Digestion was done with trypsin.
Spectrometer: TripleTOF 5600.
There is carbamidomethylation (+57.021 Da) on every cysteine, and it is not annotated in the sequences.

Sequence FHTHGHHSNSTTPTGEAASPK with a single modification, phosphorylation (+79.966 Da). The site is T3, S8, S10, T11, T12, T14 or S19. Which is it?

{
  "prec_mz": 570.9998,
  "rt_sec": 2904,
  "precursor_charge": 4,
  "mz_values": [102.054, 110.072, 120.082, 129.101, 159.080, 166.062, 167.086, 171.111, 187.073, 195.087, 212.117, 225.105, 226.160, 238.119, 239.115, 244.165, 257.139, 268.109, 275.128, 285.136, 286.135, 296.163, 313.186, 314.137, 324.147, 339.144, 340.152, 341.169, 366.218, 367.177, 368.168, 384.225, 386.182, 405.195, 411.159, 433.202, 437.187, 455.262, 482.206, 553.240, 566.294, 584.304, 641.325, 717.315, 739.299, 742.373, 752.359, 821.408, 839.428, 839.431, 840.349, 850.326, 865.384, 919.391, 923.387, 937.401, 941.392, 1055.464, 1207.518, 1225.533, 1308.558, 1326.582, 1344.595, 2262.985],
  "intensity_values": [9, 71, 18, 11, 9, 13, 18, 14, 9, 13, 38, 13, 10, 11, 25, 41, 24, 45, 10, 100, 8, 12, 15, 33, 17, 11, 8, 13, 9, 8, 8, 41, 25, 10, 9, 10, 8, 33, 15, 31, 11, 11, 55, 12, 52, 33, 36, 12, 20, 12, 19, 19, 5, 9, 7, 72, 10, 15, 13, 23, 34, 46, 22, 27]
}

The peptide is FHTHGHHSNSTTPTGEAAS[Phospho]PK, with the modification on S19. A fit to y4 at 482.206, y5 at 553.240 and y7 at 739.299 is obtained with S19 and not with T14. y5 at 553.240, y7 at 739.299 and y9 at 937.401 will fit S19 but will not fit T12. A modification at S19 accounts for y5 at 553.240, y7 at 739.299 and y9 at 937.401, whereas one at T11 does not.

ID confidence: very high
Fragment annotation: 102.054: imm E, 110.072: imm H, 120.082: imm F, 129.101: y1-H2O, 187.073: int GE, 195.087: int HG, 239.115: int HT, 244.165: y2, 257.139: a2, 285.136: b2, 313.186: y3-H3PO4, 339.144: int HSN, 368.168: b3-H2O, 384.225: y4-H3PO4, 386.182: b3, 411.159: y3, 455.262: y5-H3PO4, 482.206: y4, 553.240: y5, 584.304: y6-H3PO4, 641.325: y7-H3PO4, 717.315: b6, 739.299: y7, 742.373: y8-H3PO4, 839.428: y9-H3PO4, 840.349: y8, 919.391: y9-H2O, 923.387: b8-H2O, 937.401: y9, 1055.464: b9, 1225.533: b11-H2O, 1326.582: b12-H2O, 1344.595: b12